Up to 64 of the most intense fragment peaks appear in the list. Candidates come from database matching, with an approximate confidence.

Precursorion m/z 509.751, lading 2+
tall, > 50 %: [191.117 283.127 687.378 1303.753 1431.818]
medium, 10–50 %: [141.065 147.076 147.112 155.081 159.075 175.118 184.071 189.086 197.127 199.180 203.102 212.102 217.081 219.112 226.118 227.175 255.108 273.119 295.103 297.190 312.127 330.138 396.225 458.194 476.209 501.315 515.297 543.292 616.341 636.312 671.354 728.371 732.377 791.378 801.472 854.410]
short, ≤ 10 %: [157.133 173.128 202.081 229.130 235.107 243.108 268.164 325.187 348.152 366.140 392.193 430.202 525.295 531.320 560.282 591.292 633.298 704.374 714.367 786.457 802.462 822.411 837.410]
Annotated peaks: 147.076 = y2 +AG, 348.152 = y5 +GGS, 476.209 = y6 +Q, 219.112 = b2 +AF, 430.202 = b5 +GPG, 543.292 = b6 +L, 671.354 = b7 +Q, 728.371 = b8 +G, 273.119 = y4-H2O, 330.138 = y5-H2O, 458.194 = y6-H2O, 854.410 = b10-H2O, 191.117 = a2, 515.297 = a6, 184.071 = GGS-H2O internal, 202.081 = GGS internal, 212.102 = GPG internal, 243.108 = QGG internal, 268.164 = PGL internal, 325.187 = GPGL internal, 396.225 = PGLQ internal
Sequence: AFGPGLQGGSAG
How sure: almost certain, 99%
Other possibilities: -
PTMs: none
Molecular formula: C44H67N13O15
Share of listed intensity explained: 34%
Bond coverage: 6 of 11
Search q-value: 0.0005
Source protein: Filamin-A (FLNA, P21333)
Termini: one end was not made by the enzyme
Stretches of unproven order: A1-F2, G3-G5, G9-S10, A11-G12

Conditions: Sample organism: Homo sapiens. The study develops a BioID proximity-labelling design for endogenous p53 in which a T2A-BirA* module is knocked into the TP53 locus and a base editor converts T2A cleavage into a p53-BirA* fusion, giving isogenic control and bait populations. Endogenous-design samples are compared with forced overexpression of p53-BirA* and parental controls by label-free quantification after doxorubicin treatment, in biological triplicate. Sample conditions: strain: HCT116; material: cells; treatment: doxorubicin and biotin; dose: doxorubicin 1 µM; biotin 50 µM; time: 24 h; medium: McCoy's 5A with dialyzed FBS; extract: streptavidin enrichment of biotinylated proteins. The proteins had been digested by trypsin. Data were collected on Q Exactive. Where isotope peaks gave a fragment's charge, it was converted to its singly charged m/z.